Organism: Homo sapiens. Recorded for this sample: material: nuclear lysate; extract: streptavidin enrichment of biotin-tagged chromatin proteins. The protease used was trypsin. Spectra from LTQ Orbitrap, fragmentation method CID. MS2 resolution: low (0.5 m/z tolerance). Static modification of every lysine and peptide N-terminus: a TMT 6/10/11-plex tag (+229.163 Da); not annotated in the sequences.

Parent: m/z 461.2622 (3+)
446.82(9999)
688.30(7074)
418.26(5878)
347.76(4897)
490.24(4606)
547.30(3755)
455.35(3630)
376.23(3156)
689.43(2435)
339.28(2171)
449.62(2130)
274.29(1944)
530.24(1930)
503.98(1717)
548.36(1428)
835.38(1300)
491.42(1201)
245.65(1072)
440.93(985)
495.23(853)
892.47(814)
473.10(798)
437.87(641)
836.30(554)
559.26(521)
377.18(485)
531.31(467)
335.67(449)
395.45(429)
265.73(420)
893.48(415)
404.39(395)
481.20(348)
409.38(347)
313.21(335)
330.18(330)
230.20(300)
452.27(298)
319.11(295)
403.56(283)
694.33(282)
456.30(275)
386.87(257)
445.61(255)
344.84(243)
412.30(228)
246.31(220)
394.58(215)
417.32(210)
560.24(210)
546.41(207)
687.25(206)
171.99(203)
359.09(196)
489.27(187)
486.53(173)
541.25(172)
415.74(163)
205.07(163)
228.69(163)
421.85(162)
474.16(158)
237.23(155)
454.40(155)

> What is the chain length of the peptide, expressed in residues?
It contains 8 residues.

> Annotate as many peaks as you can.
{"y_1 +K": 376.23, "y_2 +N": 490.24, "y_2++": 245.65, "y_3 +G": 547.30, "y_3++": 274.29, "y_4 +F": 694.33, "y_4++": 347.76, "y_5++ +E": 412.30, "b_3 +EVT": 559.26, "b_4 +E": 688.30, "b_5 +F": 835.38, "b_5++": 418.26, "b_6 +G": 892.47, "b_6++": 446.82, "b_7++ +N": 503.98, "y_3-NH3": 530.24, "b_4-H2O++": 335.67, "b_7-H2O++ or b_7-NH3++": 495.23, "p-H2O+++": 455.35, "y_1 iso1": 377.18, "y_2 iso1": 491.42, "y_3 iso1": 548.36, "b_3 iso1": 560.24, "b_4 iso1": 689.43, "b_5 iso1": 836.30, "b_6 iso1": 893.48}

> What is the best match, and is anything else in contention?
EVTEFGNK (0.99)

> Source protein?
Prostaglandin E synthase 2 (PTGES2, Q9H7Z7), residues 201 to 208.